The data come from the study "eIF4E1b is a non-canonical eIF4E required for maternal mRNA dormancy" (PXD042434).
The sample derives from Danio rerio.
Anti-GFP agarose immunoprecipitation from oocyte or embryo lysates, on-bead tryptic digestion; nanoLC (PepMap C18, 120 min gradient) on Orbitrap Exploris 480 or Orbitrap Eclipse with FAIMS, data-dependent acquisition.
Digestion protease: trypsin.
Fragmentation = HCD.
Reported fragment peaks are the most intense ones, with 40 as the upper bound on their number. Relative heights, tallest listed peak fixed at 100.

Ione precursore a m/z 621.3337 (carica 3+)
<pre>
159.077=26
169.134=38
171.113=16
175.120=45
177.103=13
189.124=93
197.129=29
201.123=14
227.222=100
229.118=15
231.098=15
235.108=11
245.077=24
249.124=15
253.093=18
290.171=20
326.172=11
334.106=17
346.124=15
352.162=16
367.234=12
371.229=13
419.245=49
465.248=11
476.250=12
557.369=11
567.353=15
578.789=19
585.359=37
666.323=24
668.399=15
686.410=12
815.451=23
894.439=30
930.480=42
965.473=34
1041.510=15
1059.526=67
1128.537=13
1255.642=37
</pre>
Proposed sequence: KLETITEDEPVLGFTGL
Posterior probability: 99%
Calculated monoisotopic mass: 1860.9721 Da | Explained intensity: 61% | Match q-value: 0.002 | Protein's organism: Danio rerio | Specificity: one end was not made by the enzyme | Residues the ladder does not order: K1-E3, T4-I5, L12-F14, G16-L17
Explained peaks:
- 159.08: int(TG)
- 169.13: int(PV-CO)
- 171.11: y2-H2O+
- 189.12: y2+
- 197.13: int(PV)
- 231.10: int(ET)
- 245.08: int(ED)
- 249.12: int(FT)
- 290.17: y3+
- 326.17: int(EPV)
- 346.12: int(TED)
- 367.23: int(PVLG)
- 371.23: b3+
- 476.25: y5-H2O+
- 557.37: a5+
- 567.35: b5-H2O+
- 578.79: b10++
- 585.36: b5+
- 668.40: b6-H2O+
- 686.41: b6+
- 815.45: b7+
- 930.48: b8+
- 1041.51: b9-H2O+
- 1059.53: b9+
- 1255.64: b11+